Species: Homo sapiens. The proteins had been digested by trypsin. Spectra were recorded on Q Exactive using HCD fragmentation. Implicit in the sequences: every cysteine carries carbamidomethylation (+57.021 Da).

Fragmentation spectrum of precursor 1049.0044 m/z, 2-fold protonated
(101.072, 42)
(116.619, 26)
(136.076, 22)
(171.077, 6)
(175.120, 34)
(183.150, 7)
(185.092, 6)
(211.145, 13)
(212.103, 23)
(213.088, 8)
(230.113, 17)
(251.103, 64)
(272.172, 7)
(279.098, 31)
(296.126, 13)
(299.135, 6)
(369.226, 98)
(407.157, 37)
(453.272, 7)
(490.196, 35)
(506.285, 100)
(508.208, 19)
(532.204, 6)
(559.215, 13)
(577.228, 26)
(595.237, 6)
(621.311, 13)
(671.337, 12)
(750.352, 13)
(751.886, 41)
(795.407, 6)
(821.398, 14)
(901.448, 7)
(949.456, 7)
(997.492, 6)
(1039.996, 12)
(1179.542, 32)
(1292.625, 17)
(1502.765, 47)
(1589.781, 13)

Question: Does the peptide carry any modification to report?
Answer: The answer is no.

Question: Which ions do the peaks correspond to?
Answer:
101.072 → imm Q
136.076 → imm Y
175.120 → y1
183.150 → int(PL-CO)
185.092 → int(SP)
211.145 → int(PL)
212.103 → int(QT-H2O)
230.113 → int(QT)
251.103 → a2
272.172 → y2
279.098 → b2
369.226 → y3
407.157 → b3
453.272 → int(PLLE)
490.196 → b4-H2O
506.285 → y4
508.208 → b4
577.228 → b5-H2O
595.237 → b5
621.311 → y5
750.352 → y6
751.886 → y13++
795.407 → y14++
821.398 → y7
949.456 → y8
1039.996 → precursor-H2O++
1179.542 → y10
1292.625 → y11
1502.765 → y13
1589.781 → y14

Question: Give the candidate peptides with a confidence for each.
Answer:
- DYQTSPLLETQAEDHPPR, very high, 99%

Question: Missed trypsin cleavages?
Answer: No.

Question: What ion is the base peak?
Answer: What appears at m/z 506.285 is y4, namely the last 4 residues (HPPR), charge 1+.